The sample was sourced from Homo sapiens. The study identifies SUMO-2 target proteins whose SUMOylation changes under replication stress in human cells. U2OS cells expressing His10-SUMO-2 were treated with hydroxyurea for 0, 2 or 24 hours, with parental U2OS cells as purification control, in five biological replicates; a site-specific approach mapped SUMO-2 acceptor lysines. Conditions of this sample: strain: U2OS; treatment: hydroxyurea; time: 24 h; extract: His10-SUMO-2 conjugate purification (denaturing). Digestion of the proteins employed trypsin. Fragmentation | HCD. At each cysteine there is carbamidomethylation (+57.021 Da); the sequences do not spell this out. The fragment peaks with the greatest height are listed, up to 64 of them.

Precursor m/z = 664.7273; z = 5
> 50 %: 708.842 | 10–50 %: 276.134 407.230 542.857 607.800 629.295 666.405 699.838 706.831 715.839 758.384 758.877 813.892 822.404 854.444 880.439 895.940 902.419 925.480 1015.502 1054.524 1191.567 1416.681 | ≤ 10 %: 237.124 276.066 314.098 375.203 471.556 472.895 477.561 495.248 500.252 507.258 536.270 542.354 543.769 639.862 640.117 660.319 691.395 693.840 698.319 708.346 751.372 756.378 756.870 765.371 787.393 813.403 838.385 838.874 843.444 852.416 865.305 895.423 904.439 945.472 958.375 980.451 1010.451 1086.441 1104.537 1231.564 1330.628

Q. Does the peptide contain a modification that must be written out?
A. Yes. Modification entry: carbamylation on the N-terminus.

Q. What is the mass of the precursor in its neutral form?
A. That works out to 3318.600 Da: (m/z − 1.00728) × 5.

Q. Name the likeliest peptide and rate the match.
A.
1) (+43.01)-RKPEGGPSFSQDTVFQVPQSSHSKEEPYK: 99%

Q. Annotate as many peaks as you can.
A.
mz,ion
276.134,internal-FQ
375.203,internal-VFQ
407.230,y3
472.895,y12^3
477.561,b13^3
500.252,b9^2
536.270,y4
543.769,b10^2
607.800,b11^2
660.319,y11^2
699.838,y12-H2O^2
706.831,b13-H2O^2
708.842,y12^2
715.839,b13^2
756.378,b14-H2O^2
756.870,b14-NH3^2
758.384,y13^2
765.371,b14^2
813.403,y14-H2O^2
813.892,y14-NH3^2
822.404,y14^2
880.439,y7
895.940,y15^2
945.472,y16^2
1104.537,y9
1191.567,y10
1416.681,y12

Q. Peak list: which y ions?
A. y3, y4, y7, y9, y10, y11, y12, y13, y14, y15 and y16.

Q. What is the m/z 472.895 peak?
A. m/z 472.895: y12^3, the last 12 residues (PQSSHSKEEPYK), charge 3+.

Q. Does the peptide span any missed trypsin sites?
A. 2 altogether: after R1 and K24.

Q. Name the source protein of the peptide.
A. Zinc finger protein 445 (ZNF445, P59923), residues 735 to 763.